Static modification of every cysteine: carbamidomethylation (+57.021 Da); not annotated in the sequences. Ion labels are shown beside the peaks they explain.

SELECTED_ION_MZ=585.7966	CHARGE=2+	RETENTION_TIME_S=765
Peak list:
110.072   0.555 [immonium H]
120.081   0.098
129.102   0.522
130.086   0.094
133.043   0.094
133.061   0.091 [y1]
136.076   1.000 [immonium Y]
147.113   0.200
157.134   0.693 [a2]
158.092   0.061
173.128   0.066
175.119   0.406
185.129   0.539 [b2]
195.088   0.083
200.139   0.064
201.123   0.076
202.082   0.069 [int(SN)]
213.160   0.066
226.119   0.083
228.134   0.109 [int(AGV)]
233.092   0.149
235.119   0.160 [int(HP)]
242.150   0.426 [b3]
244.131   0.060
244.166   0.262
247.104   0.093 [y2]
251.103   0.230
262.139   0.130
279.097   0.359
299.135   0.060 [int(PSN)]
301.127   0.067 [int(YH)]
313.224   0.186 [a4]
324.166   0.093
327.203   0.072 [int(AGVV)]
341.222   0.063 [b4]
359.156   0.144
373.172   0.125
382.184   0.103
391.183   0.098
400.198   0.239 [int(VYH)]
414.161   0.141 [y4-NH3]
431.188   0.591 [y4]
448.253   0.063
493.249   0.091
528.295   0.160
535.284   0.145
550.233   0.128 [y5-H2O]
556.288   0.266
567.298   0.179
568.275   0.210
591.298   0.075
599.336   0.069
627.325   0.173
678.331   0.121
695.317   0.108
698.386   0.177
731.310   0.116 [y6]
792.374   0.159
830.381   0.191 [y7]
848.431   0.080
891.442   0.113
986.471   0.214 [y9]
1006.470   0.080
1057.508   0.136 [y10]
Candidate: IAGVVYHPSNN (confidence 99%)
Mods: none
Theoretical neutral mass: 1169.5829 Da
Protein: Small ribosomal subunit protein eS8A (RPS8A, P0CX39)

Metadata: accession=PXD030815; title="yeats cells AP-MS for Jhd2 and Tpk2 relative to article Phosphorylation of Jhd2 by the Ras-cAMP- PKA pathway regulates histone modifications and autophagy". Species: Saccharomyces cerevisiae. Sample conditions: material: affinity-purified protein complexes from cell lysate; medium: YPD rich medium; time: grown to OD600 1.0; extract: anti-FLAG or IgG bead affinity purification, on-bead trypsin digest. Proteolysis was carried out with trypsin. Instrument used: Q Exactive HF. Fragmentation used: HCD.